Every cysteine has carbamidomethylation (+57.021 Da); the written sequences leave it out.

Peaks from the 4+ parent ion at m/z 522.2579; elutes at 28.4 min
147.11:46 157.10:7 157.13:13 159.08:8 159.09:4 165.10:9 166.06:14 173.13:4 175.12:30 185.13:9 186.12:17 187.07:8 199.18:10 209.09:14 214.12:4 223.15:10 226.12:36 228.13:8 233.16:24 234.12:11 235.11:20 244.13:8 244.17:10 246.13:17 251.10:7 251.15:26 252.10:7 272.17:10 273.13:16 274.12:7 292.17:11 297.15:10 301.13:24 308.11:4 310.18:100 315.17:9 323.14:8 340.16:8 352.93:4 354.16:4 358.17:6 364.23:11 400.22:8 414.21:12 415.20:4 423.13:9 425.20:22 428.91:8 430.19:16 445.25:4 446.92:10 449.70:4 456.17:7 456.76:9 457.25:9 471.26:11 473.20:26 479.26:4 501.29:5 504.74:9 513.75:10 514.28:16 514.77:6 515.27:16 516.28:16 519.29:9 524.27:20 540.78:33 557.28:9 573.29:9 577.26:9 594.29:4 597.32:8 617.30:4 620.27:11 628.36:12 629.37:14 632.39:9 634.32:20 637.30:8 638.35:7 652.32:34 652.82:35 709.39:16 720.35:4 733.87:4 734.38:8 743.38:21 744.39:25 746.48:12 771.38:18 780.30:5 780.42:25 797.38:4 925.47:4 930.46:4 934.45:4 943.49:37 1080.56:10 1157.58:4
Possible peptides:
1. (carb)-DKADFCIIHYAGKVDYK: 99%
Molecular formula: C94H140N24O28S | Monoisotopic mass: 2084.9990 Da | Mass error: +1.7 ppm | Bonds covered: 13 of 16 | Neutral mass: 2085.002 Da
Explained peaks:
mz,ion
147.11,y_1
292.17,y_2-H2O
310.18,y_2
315.17,y_8^3+
340.16,b_3-H2O
358.17,b_3
364.23,internal-IIH
400.22,internal-GKVD
414.21,internal-IHY
423.13,internal-DFC
425.20,y_3
456.17,b_4-NH3
473.20,b_4
524.27,y_4
540.78,y_9^2+
597.32,y_10^2+
620.27,b_5
709.39,y_6
733.87,y_12^2+
780.30,b_6
780.42,y_7
925.47,y_8-H2O
943.49,y_8

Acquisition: The biological material was derived from Homo sapiens. Recorded for this sample: material: lung tissue; clinical group: lung squamous cell carcinoma tumor; method: label-free LC-MS/MS, Q Exactive, basic reversed-phase fractionation; fraction: bRPLC fraction 11. Digestion of the proteins employed trypsin. Note that fragmentation was by HCD.